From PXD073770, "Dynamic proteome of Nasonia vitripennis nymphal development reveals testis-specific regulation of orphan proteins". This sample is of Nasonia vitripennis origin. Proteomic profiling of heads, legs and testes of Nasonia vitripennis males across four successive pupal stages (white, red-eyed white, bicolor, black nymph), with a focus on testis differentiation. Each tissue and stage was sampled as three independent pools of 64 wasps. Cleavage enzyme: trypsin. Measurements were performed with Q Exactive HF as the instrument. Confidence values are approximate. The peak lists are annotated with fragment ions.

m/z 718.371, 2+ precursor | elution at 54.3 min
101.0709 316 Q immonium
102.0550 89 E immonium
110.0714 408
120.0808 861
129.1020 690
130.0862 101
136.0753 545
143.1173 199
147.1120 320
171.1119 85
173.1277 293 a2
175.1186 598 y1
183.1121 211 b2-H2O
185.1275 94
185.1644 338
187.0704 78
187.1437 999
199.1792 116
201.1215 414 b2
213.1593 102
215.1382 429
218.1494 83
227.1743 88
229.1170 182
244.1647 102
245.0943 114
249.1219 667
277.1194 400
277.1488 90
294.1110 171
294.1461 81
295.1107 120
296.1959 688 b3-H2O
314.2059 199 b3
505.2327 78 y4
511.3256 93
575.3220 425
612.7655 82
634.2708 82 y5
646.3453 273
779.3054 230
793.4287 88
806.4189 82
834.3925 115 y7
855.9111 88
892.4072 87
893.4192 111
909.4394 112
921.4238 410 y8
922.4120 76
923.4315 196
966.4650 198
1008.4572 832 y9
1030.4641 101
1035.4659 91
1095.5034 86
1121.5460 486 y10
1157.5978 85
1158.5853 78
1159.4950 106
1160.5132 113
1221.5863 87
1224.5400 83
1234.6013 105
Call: VTLLSSSLEQSDR via the M+1 peak [very likely]
Formula: C59H103N17O24; Calculated mass: 1433.7362 Da; Intensity explained: 31%